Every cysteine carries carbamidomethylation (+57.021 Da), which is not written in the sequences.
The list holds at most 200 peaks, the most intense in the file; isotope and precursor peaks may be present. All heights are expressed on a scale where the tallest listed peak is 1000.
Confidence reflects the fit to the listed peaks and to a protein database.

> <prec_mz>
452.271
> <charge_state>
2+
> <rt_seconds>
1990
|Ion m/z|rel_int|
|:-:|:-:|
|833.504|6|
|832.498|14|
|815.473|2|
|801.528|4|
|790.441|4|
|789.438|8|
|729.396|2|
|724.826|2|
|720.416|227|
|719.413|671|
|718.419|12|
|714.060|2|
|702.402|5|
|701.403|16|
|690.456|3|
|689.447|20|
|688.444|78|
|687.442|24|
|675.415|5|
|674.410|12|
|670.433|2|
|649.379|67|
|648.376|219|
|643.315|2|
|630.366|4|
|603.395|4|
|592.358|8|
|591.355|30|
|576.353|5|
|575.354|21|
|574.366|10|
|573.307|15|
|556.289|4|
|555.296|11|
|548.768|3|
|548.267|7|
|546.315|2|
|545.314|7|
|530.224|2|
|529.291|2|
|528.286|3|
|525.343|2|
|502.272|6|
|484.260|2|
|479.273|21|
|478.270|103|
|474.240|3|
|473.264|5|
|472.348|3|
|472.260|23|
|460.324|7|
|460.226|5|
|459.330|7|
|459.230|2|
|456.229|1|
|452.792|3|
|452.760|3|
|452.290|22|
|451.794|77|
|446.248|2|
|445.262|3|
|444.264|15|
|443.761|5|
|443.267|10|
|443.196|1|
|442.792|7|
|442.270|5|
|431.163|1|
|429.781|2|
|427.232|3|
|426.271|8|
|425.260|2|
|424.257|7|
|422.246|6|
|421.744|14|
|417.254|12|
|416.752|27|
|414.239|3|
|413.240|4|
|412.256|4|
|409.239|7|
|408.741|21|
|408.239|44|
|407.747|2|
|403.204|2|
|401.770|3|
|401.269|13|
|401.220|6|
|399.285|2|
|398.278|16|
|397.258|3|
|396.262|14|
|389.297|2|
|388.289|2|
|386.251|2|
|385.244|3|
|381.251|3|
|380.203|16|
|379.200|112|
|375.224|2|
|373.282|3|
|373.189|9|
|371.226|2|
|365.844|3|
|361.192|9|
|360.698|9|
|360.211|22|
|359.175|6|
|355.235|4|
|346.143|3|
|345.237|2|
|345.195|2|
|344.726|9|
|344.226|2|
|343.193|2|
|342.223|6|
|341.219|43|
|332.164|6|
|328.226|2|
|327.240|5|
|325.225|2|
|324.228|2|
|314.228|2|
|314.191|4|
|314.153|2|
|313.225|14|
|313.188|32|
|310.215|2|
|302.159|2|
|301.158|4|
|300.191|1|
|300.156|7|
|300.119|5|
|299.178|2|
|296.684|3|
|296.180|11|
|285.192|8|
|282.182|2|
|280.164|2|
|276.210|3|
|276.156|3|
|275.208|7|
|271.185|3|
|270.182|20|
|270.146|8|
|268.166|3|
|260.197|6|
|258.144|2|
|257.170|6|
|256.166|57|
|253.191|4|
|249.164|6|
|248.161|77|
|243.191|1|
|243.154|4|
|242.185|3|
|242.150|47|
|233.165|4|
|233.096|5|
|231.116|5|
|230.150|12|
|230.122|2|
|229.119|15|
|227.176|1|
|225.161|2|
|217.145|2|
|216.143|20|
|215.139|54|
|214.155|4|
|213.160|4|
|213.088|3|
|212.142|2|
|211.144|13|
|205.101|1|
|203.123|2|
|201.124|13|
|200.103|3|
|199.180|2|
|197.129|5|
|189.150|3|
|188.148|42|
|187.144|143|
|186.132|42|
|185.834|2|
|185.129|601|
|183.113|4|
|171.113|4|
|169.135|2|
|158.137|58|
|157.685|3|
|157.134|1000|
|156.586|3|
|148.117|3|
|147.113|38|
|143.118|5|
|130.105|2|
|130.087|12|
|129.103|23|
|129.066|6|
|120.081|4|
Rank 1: ALAGIVMTK
Reliability: almost certain, 99%
Chemical formula: C40H74N10O11S
Intensity explained: 78%
Cleavages seen: 8 of 8
Observed mass: 902.527 Da
Order not shown by the fragments: none
Annotated peaks: 147.113 -> y1; 248.161 -> y2; 379.200 -> y3; 478.270 -> y4; 591.355 -> y5; 296.180 -> y5(2+); 648.376 -> y6; 719.413 -> y7; 360.211 -> y7(2+); 832.498 -> y8; 416.752 -> y8(2+); 185.129 -> b2; 256.166 -> b3; 313.188 -> b4; 426.271 -> b5; 525.343 -> b6; 129.103 -> y1-H2O; 130.087 -> y1-NH3; 230.150 -> y2-H2O; 361.192 -> y3-H2O; 630.366 -> y6-H2O; 701.403 -> y7-H2O; 815.473 -> y8-NH3; 407.747 -> y8-H2O(2+); 408.239 -> y8-NH3(2+); 157.134 -> a2; 285.192 -> a4; 398.278 -> a5; 443.267 -> precursor-H2O(2+); 443.761 -> precursor-NH3(2+); 129.066 -> internal AG; 143.118 -> internal GI-CO; 171.113 -> internal GI; 203.123 -> internal VM-CO; 205.101 -> internal MT-CO; 213.160 -> internal IV; 231.116 -> internal VM; 233.096 -> internal MT; 242.150 -> internal LAG; 270.182 -> internal GIV; 314.153 -> internal VMT-H2O; 332.164 -> internal VMT; 341.219 -> internal AGIV; 355.235 -> internal LAGI; 401.220 -> internal GIVM; 130.105 -> y1-H2O M+1; 148.117 -> y1 M+1; 158.137 -> a2 M+1; 186.132 -> b2 M+1; 243.154 -> internal LAG M+1; 249.164 -> y2 M+1; 257.170 -> b3 M+1; 271.185 -> internal GIV M+1; 296.684 -> y5(2+) M+1; 314.191 -> b4 M+1; 342.223 -> internal AGIV M+1; 380.203 -> y3 M+1; 399.285 -> a5 M+1; 408.741 -> y8-NH3(2+) M+1; 409.239 -> y8-NH3(2+) M+2; 417.254 -> y8(2+) M+1; 479.273 -> y4 M+1; 592.358 -> y5 M+1; 649.379 -> y6 M+1; 702.402 -> y7-H2O M+1; 720.416 -> y7 M+1; 833.504 -> y8 M+1

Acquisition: Sample details: run type: standard. Spectra were acquired by HCD fragmentation. These are synthetic peptides, not a digest.